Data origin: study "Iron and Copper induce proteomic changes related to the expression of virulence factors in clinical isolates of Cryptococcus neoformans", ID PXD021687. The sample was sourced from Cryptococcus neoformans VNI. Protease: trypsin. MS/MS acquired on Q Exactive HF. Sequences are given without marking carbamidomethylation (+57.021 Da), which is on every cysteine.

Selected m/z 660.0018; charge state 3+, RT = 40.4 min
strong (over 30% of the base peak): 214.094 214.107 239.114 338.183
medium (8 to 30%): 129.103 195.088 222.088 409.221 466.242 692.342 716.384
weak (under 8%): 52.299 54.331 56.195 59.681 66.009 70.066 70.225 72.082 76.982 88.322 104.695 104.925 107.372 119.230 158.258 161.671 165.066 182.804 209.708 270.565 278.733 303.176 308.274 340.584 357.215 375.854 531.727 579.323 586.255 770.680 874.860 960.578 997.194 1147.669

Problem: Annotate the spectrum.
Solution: imm(P) at 70.066, imm(V) at 72.082, b2 at 239.114, y2 at 303.176, b3 at 338.183, internal VAVS at 357.215, b4 at 409.221, y3 at 466.242, y4 at 579.323, y11++ at 692.342, y5 at 716.384

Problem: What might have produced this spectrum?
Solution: THVAVSPNNNEVHIYQR
Confidence: 99%